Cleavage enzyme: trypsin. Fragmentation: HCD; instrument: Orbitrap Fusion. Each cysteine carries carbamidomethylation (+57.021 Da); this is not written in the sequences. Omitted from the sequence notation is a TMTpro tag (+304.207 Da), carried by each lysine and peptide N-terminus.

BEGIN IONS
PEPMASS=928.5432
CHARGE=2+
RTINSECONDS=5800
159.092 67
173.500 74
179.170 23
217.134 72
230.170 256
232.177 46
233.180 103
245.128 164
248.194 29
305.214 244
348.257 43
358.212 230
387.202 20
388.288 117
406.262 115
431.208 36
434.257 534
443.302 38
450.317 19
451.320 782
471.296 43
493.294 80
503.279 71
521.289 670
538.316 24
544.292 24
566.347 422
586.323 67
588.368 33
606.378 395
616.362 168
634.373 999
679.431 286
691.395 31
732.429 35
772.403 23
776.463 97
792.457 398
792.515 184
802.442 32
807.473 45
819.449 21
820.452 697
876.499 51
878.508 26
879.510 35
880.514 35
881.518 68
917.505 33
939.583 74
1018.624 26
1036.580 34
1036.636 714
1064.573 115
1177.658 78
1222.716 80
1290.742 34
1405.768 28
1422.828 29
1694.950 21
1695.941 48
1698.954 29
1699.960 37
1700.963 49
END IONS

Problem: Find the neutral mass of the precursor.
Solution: 1855.072 Da [(m/z − 1.00728) × 2].

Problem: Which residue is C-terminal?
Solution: That is lysine (K).

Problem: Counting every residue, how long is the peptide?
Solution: Length: 10 residues.

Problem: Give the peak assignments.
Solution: 451.320 -> y1, 566.347 -> y2, 679.431 -> y3, 792.515 -> y4, 939.583 -> y5, 1036.636 -> y6, 1222.716 -> y7, 1422.828 -> y9, 434.257 -> b1, 521.289 -> b2, 634.373 -> b3, 820.452 -> b4, 917.505 -> b5, 1064.573 -> b6, 1177.658 -> b7, 1290.742 -> b8, 1405.768 -> b9, 1018.624 -> y6-18, 503.279 -> b2-18, 616.362 -> b3-18, 802.442 -> b4-18, 406.262 -> a1, 493.294 -> a2, 606.378 -> a3, 792.457 -> a4, 1036.580 -> a6, 217.134 -> int(PF-28), 245.128 -> int(PF), 358.212 -> int(PFL), 387.202 -> int(SLW), 431.208 -> int(WPF), 471.296 -> int(PFLI), 544.292 -> int(LWPF), 586.323 -> int(PFLID), 159.092 -> Imm-W, 305.214 -> intact tag

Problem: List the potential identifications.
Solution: ESLWPFLIDK
Confidence: confident

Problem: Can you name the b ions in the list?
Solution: b1, b2, b3, b4, b5, b6, b7, b8 and b9.